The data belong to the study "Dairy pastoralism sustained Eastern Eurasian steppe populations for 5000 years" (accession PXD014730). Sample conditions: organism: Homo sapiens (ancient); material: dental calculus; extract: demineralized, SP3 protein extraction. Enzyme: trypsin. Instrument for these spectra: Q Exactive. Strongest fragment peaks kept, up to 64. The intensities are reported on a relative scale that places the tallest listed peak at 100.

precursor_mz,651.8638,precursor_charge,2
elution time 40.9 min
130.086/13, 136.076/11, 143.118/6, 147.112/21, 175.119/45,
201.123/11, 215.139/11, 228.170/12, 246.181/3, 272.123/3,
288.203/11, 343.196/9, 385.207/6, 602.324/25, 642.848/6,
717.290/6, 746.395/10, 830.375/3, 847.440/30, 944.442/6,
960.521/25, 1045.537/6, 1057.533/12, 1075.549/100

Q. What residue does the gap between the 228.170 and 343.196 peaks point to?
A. The two peaks differ by 115.026; this matches aspartate (D), residue mass 115.027.

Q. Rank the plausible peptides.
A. VKDLTEEELVK [0.99]

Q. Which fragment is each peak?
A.
- y1-NH3, 130.086
- y1, 147.112
- int(LT), 215.139
- b2, 228.170
- y2, 246.181
- b3, 343.196
- y10 2+, 602.324
- precursor-H2O 2+, 642.848
- y6, 746.395
- y7, 847.440
- y8, 960.521
- b9, 1057.533
- y9, 1075.549

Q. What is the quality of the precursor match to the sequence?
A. By calculation the m/z is 651.8612, which means an error of +4.0 ppm.

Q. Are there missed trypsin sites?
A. 1, namely after K2.

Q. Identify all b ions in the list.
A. b2, b3 and b9.